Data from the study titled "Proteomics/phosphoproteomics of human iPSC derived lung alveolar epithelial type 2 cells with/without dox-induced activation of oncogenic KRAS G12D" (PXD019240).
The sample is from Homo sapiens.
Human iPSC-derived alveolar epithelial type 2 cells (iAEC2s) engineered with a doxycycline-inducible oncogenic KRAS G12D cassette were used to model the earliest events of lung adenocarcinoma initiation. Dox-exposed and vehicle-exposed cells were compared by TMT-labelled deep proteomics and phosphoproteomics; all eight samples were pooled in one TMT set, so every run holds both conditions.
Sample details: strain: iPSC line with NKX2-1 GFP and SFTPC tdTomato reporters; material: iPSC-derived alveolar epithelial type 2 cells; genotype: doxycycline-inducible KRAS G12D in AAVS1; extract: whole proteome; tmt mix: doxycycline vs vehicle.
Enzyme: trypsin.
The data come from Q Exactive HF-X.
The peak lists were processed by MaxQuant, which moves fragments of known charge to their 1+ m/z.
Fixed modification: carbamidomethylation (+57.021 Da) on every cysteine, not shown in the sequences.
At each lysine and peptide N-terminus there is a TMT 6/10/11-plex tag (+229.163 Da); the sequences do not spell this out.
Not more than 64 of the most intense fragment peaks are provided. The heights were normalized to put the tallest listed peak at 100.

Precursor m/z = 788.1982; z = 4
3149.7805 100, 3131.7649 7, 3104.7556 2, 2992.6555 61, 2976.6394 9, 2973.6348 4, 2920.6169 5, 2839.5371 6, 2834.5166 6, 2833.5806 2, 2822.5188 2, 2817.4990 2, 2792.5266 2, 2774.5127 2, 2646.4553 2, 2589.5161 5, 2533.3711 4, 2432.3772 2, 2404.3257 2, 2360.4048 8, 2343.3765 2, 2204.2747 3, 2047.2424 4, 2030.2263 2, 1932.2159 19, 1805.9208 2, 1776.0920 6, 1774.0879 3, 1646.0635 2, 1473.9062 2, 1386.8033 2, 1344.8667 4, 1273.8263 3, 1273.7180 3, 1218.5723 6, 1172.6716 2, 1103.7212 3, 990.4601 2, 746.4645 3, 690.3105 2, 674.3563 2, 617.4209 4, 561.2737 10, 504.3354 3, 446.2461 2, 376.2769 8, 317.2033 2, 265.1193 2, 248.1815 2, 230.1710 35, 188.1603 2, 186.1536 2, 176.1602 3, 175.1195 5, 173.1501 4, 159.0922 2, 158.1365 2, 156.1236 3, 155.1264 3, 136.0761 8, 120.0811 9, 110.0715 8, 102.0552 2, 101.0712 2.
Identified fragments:
m/z 376.2769: y_1+ +K
m/z 504.3354: y_2+ +Q
m/z 617.4209: y_3+ +L
m/z 746.4645: y_4+ +E
m/z 1103.7212: y_5+ +K
m/z 1273.8263: y_7+ +GI
m/z 1344.8667: y_8+ +A
m/z 1473.9062: y_9+ +E
m/z 1932.2159: y_11+ +KT
m/z 2047.2424: y_12+ +D
m/z 2589.5161: y_17+
m/z 2833.5806: y_19+ +ED
m/z 317.2033: b_1+ +S
m/z 446.2461: b_2+ +E
m/z 561.2737: b_3+ +D
m/z 674.3563: b_4+ +L
m/z 990.4601: b_7+ +DNS
m/z 1218.5723: b_9+ +ID
m/z 1805.9208: b_12+ +KTE
m/z 2404.3257: b_16+
m/z 2533.3711: b_17+ +E
m/z 2646.4553: b_18+ +L
m/z 2774.5127: b_19+ +Q
m/z 2030.2263: y_12-NH3+
m/z 2343.3765: y_15-H2O+
m/z 3149.7805: parent+
m/z 101.0712: Q immonium
m/z 102.0552: E immonium
m/z 230.1710: tag ion
Potential peptides:
#1 SEDLDNSIDKTEAGIKELQK (prob. 99%)
Error: -0.1 ppm
Explained intensity: 55%
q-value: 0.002
Protein: Structural maintenance of chromosomes protein 3 (SMC3, Q9UQE7)